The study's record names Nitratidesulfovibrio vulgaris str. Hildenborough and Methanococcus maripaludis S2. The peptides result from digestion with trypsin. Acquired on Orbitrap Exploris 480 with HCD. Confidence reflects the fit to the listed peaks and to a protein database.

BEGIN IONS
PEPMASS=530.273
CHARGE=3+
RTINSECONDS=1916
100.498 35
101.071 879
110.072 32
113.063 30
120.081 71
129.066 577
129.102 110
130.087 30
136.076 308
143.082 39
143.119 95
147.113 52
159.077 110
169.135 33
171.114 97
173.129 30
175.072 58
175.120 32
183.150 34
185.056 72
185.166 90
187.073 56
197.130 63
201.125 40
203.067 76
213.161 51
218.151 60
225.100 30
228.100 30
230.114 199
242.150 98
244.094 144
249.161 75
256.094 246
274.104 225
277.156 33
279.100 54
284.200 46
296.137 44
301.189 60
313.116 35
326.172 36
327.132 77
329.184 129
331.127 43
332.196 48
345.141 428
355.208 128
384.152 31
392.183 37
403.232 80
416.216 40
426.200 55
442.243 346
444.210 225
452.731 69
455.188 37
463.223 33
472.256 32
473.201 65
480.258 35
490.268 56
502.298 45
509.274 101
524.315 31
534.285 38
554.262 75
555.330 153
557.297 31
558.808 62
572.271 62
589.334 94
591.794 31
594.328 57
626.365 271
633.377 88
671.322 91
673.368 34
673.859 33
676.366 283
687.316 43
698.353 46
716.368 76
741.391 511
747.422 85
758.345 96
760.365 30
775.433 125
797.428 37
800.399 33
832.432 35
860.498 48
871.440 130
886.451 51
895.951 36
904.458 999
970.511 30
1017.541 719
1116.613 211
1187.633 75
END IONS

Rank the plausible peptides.
#1 GADSAAVIYDAISHAK (confident, 99%)

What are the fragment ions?
101.071 -> a2+ | 110.072 -> H immonium | 129.066 -> b2+ | 129.102 -> y1-H2O+ | 130.087 -> y1-NH3+ | 136.076 -> Y immonium | 143.082 -> int AA | 143.119 -> int AV-CO | 147.113 -> y1+ | 159.077 -> int SA | 171.114 -> int AV | 175.072 -> int DS-CO | 185.056 -> int DS-H2O | 185.166 -> int VI-CO | 187.073 -> int AD | 201.125 -> y2-NH3+ | 203.067 -> int DS | 213.161 -> int VI | 218.151 -> y2+ | 225.100 -> int SH | 230.114 -> int SAA | 242.150 -> int AAV | 244.094 -> b3+ | 249.161 -> int IY-CO | 256.094 -> int ADS-H2O | 274.104 -> int ADS | 277.156 -> int IY | 279.100 -> int YD | 284.200 -> int AVI | 296.137 -> int SHA | 313.116 -> b4-H2O+ | 329.184 -> int SAAV | 331.127 -> b4+ | 345.141 -> int ADSA | 355.208 -> y3+ | 384.152 -> b5-H2O+ | 392.183 -> int IYD | 442.243 -> y4+ | 452.731 -> y8++ | 455.188 -> b6-H2O+ | 463.223 -> int IYDA | 473.201 -> b6+ | 509.274 -> y9++ | 554.262 -> b7-H2O+ | 555.330 -> y5+ | 558.808 -> y10++ | 572.271 -> b7+ | 594.328 -> y11++ | 626.365 -> y6+ | 673.368 -> y13++ | 741.391 -> y7+ | 886.451 -> y8-H2O+ | 904.458 -> y8+ | 1017.541 -> y9+ | 1116.613 -> y10+
Likely interfering peptide: FGLTAPEVVSSVAGQK, 3+, precursor 530.63. Ions: 332.196 -> y3+ | 403.232 -> y4+ | 490.268 -> b5+ | 502.298 -> y5+ | 589.334 -> y6+ | 676.366 -> y7+ | 716.368 -> b7+ | 775.433 -> y8+ | 1187.633 -> b12+